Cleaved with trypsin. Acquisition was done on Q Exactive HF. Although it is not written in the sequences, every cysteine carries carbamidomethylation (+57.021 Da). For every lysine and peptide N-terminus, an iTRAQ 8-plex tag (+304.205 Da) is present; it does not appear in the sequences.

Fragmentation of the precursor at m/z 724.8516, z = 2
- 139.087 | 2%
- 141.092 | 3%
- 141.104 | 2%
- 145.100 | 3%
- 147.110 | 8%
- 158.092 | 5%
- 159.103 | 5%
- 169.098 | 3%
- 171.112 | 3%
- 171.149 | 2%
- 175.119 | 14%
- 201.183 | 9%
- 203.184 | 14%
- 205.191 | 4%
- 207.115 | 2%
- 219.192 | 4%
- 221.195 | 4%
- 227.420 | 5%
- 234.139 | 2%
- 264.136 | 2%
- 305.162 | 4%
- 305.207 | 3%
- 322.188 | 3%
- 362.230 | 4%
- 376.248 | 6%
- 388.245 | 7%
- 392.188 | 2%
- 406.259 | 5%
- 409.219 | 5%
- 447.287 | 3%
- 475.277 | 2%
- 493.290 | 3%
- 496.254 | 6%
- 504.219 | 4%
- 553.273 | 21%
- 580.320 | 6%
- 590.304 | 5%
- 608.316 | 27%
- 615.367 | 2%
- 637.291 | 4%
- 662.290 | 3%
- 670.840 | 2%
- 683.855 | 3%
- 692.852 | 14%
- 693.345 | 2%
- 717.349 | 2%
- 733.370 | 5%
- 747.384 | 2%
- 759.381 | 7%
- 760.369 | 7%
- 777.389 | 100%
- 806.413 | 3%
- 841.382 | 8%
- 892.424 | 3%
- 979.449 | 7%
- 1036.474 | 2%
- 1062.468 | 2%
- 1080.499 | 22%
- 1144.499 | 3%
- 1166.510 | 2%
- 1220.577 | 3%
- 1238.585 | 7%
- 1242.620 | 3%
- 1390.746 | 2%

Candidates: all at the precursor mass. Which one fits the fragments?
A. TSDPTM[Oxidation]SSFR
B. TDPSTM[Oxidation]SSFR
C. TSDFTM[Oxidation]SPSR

Candidate A: TSDPTM[Oxidation]SSFR. Number of matched b and y ions: 9 for A, 6 for B and 5 for C.

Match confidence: 99%
Peak assignments: y1-NH3 = 158.09, y1 = 175.12, y2-NH3 = 305.16, y2 = 322.19, y3-NH3 = 392.19, b1 = 406.26, y3 = 409.22, b2-H2O = 475.28, b2 = 493.29, y4 = 496.25, a3 = 580.32, b3-H2O = 590.30, b3 = 608.32, precursor-CH4SO^2+ = 692.85, y7-CH4SO = 777.39, b5 = 806.41, y7 = 841.38, y9-CH4SO = 979.45